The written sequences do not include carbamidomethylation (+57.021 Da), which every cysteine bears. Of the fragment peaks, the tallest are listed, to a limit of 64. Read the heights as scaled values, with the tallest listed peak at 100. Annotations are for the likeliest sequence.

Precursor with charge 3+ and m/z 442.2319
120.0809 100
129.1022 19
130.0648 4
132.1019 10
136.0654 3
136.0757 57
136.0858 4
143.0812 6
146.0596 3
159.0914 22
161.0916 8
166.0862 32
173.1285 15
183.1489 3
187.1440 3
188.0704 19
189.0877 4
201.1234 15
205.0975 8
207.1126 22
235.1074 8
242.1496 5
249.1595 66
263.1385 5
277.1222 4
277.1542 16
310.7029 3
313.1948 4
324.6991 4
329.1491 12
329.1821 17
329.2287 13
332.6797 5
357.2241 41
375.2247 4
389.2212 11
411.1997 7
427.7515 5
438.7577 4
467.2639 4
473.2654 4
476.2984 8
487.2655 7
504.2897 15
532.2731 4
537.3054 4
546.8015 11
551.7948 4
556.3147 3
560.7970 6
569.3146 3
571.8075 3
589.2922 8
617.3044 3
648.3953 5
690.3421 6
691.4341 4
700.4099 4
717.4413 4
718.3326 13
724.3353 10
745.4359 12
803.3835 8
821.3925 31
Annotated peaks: y1 +W = 205.0975; y5 = 724.3353; y6 +P = 821.3925; y6++ = 411.1997; b3 +RTV = 357.2241; b4 +F = 504.2897; b8++ = 487.2655; b9++ +F = 560.7970; y6-H2O = 803.3835; b9-H2O++ = 551.7948; a3 = 329.2287; a4 = 476.2984; int. PSREF = 617.3044; imm(F) = 120.0809; imm(W) = 159.0914
Peptide: RTVFPSREFW
Certainty: very high
Elemental formula: C63H89N17O15; Monoisotopic mass: 1323.6724 Da; Precursor error: +1.1 ppm; Intensity explained: 37%; Backbone bonds with an ion: 5 of 9; Protein match: Large ribosomal subunit protein uL18m (MRPL18, Q9H0U6); Location: 69-78; Species: Homo sapiens

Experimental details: The sample analysed here came from Homo sapiens. Conditions of this sample: strain: HEK 293T; extract: chymotrypsin digest. Enzyme: chymotrypsin. MS2 spectra: HCD, acquired on Q Exactive.